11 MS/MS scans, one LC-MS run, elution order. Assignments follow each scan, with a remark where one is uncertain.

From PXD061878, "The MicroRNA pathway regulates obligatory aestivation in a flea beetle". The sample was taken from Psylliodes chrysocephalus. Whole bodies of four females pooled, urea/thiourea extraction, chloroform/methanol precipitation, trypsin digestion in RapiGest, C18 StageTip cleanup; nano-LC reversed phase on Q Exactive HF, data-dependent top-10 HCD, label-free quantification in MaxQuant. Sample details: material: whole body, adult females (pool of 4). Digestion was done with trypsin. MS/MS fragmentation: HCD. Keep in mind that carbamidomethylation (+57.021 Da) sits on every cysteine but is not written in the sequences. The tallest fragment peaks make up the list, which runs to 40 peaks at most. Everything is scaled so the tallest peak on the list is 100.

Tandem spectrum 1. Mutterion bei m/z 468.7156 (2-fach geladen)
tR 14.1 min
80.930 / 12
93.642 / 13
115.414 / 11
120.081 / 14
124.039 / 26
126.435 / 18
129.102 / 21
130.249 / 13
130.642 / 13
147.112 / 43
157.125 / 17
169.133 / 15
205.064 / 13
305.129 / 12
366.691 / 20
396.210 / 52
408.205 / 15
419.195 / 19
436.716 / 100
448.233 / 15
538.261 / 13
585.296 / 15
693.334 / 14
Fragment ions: -
Candidate peptides: no reliable match
Measured neutral mass: 935.417 Da

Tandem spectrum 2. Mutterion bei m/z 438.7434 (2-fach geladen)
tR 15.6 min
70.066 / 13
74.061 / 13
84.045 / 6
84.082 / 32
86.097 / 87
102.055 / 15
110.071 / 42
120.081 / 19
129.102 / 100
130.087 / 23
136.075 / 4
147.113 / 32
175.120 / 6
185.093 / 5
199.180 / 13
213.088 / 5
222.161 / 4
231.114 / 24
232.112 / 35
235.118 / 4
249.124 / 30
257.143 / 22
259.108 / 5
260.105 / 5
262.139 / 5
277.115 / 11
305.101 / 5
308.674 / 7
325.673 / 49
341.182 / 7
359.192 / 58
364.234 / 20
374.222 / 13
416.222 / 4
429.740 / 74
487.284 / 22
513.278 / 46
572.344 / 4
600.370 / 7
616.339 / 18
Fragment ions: 70.07: Imm-P | 84.05: Imm-E-H2O | 84.08: Imm-K-NH3 | 86.10: Imm-L/I | 102.06: a1 | 120.08: Imm-F | 129.10: y1-H2O | 130.09: y1-NH3 | 147.11: y1 | 185.09: internal PD-CO | 213.09: internal PD | 249.12: a2 | 259.11: b2-H2O | 262.14: y2 | 277.12: b2 | 341.18: y3-H2O | 359.19: y3 | 374.22: y6^2 | 429.74: precursor-H2O^2 | 487.28: y4 | 600.37: y5
Candidate peptides:
1) EFIKPDK, probability 0.95
Molecular formula: C41H65N9O12; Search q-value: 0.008; Measured neutral mass: 875.472 Da

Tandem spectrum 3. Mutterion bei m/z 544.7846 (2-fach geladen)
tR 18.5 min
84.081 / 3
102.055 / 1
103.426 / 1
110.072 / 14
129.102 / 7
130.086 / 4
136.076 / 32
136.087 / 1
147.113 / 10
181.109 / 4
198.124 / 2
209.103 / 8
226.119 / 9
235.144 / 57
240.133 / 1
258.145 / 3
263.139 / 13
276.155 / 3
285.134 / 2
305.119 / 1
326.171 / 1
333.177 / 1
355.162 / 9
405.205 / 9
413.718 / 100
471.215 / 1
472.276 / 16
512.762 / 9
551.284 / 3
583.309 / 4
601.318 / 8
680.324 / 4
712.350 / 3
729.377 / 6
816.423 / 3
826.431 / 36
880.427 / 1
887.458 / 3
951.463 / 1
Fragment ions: 84.08: Imm-K-NH3 | 102.06: Imm-E | 129.10: y1-H2O | 130.09: y1-NH3 | 136.08: Imm-Y | 147.11: y1 | 198.12: internal PQ-CO | 226.12: internal PQ | 235.14: a2 | 258.15: y2-H2O | 263.14: b2 | 276.16: y2 | 326.17: internal EPV | 355.16: internal PQE | 405.21: y7-NH3^2 | 413.72: y7^2 | 472.28: y4 | 551.28: internal PQEPV | 583.31: y5-H2O | 601.32: y5 | 680.32: internal PQEPVE | 712.35: y6-NH3 | 729.38: y6 | 826.43: y7
Candidate peptides:
1) YVPQEPVEK, probability 0.98
Molecular formula: C50H77N11O16; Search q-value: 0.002; Measured neutral mass: 1087.555 Da

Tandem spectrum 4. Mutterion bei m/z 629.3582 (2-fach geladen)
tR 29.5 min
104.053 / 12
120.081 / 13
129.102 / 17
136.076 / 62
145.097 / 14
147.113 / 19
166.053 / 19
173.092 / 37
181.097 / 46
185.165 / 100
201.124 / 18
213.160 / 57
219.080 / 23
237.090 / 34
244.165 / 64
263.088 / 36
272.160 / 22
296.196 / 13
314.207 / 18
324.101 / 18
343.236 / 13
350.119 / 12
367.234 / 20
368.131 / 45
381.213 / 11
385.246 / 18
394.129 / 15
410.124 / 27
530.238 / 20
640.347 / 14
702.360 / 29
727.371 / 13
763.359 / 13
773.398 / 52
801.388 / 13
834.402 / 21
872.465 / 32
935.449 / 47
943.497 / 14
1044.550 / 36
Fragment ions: -
Candidate peptides: no peptide assigned
Measured neutral mass: 1256.702 Da

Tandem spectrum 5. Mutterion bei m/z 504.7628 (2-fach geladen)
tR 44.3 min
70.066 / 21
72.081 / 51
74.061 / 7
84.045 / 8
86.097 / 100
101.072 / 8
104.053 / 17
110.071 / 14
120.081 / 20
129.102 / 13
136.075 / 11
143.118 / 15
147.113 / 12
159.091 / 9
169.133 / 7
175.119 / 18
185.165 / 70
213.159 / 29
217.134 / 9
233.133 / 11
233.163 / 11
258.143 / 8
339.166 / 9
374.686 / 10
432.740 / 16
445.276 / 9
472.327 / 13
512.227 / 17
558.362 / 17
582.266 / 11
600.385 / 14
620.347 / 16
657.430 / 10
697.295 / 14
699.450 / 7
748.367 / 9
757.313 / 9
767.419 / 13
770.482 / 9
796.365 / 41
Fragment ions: 72.08: Imm-V | 84.05: Imm-E-H2O | 86.10: Imm-L/I | 104.05: Imm-M | 120.08: Imm-F | 175.12: y1 | 185.17: a2 | 213.16: b2 | 582.27: y4 | 697.30: y5 | 796.37: y6
Candidate peptides:
1) VIVDEFMR, probability 0.75
Measured neutral mass: 1007.511 Da
Looks chimeric with: HTLCMNVVLGIQK, 3+, precursor 504.94. Ions: 147.11: y1 | 445.28: y4 | 512.23: b4 | 558.36: y5 | 657.43: y6 | 757.31: b6

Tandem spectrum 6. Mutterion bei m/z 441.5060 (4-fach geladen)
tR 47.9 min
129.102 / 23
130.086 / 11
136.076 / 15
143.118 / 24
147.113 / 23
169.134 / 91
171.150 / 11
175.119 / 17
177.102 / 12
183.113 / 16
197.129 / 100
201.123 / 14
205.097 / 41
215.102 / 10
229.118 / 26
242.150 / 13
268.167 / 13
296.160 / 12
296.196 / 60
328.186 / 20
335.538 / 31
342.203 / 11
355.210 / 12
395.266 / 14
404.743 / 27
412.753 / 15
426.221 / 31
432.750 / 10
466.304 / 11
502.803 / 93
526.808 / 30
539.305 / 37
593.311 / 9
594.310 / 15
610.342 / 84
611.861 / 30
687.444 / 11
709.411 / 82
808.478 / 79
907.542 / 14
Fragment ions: -
Candidate peptides: not identified
Measured neutral mass: 1761.995 Da
Several fragments fit a peptide of similar m/z: FGIPVVVAINHR, 3+, precursor 441.26. Ions: 175.12: y1 | 205.10: b2 | 426.22: y3 | 539.31: y4 | 610.34: y5 | 709.41: y6 | 808.48: y7 | 907.54: y8

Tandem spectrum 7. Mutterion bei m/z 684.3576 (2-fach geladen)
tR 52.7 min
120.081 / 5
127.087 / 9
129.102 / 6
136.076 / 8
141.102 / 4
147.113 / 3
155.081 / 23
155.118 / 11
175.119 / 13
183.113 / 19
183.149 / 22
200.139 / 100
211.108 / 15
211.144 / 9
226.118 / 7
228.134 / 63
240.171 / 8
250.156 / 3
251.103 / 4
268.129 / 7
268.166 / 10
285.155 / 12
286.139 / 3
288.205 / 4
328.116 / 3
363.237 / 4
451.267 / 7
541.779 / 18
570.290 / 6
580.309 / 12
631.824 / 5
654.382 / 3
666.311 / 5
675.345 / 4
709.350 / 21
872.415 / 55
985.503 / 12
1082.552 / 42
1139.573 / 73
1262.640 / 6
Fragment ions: -
Candidate peptides: unassigned
Measured neutral mass: 1366.701 Da

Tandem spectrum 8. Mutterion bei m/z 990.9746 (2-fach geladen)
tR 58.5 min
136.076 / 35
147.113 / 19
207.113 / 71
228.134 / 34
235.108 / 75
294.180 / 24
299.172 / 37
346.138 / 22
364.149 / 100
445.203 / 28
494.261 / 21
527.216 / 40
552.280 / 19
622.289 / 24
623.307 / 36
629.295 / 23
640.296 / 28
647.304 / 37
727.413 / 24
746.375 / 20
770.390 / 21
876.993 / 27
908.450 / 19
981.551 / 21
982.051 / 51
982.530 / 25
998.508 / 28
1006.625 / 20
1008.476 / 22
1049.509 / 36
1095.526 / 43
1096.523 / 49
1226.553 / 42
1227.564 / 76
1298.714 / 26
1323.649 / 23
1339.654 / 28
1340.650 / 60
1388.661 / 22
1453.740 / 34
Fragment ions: -
Candidate peptides: unidentified
Measured neutral mass: 1979.935 Da

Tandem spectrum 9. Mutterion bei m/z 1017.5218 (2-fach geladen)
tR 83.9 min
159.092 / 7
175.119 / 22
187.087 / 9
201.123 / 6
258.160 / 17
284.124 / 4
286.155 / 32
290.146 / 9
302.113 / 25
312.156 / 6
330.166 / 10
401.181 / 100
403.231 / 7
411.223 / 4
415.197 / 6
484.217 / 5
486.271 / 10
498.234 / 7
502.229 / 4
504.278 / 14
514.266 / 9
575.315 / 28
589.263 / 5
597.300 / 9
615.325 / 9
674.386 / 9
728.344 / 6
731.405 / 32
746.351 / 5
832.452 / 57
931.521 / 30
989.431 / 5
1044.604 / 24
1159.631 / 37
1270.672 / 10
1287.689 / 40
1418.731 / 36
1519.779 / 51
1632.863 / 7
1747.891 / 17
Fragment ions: -
Candidate peptides: not identified
Measured neutral mass: 2033.029 Da

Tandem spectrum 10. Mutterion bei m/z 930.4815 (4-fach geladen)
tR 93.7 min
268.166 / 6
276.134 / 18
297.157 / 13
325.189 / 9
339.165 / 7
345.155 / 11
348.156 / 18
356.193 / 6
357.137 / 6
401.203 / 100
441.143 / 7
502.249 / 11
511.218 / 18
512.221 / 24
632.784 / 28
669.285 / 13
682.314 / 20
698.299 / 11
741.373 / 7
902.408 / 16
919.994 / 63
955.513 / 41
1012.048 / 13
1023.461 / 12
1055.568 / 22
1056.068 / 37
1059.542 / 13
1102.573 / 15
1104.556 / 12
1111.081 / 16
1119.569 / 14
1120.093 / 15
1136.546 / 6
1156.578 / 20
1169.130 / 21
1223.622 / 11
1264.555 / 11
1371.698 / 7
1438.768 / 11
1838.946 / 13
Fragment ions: -
Candidate peptides: no confident match
Measured neutral mass: 3717.897 Da

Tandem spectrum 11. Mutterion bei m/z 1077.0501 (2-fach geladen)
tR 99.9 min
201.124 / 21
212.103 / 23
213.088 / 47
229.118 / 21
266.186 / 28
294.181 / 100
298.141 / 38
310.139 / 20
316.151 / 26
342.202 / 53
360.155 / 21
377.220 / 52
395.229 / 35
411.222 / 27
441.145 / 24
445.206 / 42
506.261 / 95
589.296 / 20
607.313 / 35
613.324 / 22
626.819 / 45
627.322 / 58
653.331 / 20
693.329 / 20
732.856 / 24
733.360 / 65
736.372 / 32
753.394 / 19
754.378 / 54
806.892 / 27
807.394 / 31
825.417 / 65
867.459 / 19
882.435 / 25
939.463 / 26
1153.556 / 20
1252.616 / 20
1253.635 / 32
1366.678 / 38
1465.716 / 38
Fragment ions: -
Candidate peptides: unassigned
Measured neutral mass: 2152.086 Da